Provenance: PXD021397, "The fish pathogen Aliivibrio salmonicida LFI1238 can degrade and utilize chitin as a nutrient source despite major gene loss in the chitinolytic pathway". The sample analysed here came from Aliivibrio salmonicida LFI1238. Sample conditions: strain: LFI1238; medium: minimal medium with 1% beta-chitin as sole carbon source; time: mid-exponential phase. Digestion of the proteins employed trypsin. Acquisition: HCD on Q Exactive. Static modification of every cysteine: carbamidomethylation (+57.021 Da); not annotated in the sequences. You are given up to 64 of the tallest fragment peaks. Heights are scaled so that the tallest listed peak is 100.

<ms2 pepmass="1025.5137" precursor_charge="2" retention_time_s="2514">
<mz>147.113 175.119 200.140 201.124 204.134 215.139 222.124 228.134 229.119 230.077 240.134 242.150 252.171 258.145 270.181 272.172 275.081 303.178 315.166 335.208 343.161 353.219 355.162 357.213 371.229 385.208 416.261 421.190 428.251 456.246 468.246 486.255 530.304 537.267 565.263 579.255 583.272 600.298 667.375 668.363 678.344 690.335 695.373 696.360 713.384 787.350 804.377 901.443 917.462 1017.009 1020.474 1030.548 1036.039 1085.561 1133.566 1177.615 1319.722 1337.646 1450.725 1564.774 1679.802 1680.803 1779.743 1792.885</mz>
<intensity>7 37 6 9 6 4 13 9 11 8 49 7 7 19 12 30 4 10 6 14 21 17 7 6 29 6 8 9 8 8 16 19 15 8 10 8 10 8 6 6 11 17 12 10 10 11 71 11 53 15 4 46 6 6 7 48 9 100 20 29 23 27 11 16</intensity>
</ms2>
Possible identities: {"EKLDNLCFLINCNLQR": "99%"}
PTMs: only the fixed ones
Molecular formula: C87H144N26O27S2
Share of listed intensity explained: 80%
Cleavages seen: 14 of 15
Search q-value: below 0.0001
Source protein: Pyruvate dehydrogenase E1 component (aceE, B6ELF6)
Organism: Aliivibrio salmonicida
Neutral mass: 2049.013 Da
Order taken from the database: E1-K2
Fragment annotation: 175.119 y1 +R, 303.178 y2 +Q, 416.261 y3 +L, 530.304 y4 +N, 690.335 y5 +C, 804.377 y6 +N, 917.462 y7 +I, 1030.548 y8 +L, 1177.615 y9 +F, 1337.646 y10 +C, 1450.725 y11 +L, 1564.774 y12 +N, 1679.802 y13 +D, 1792.885 y14 +L, 258.145 b2 +EK, 371.229 b3 +L, 486.255 b4 +D, 600.298 b5 +N, 713.384 b6 +L, 1020.474 b8 +CF, 1133.566 b9 +L, 787.350 y6-NH3, 240.134 b2-H2O, 353.219 b3-H2O, 468.246 b4-H2O, 583.272 b5-NH3, 695.373 b6-H2O, 696.360 b6-NH3, 1017.009 parent-NH3(2+), 200.140 internal NL-CO, 201.124 internal LD-CO, 228.134 internal NL, 229.119 internal LD, 230.077 internal DN, 242.150 internal LQ, 275.081 internal NC, 343.161 internal LDN, 357.213 internal KLD, 421.190 internal LCF, 456.246 internal LDNL, 1680.803 y13+i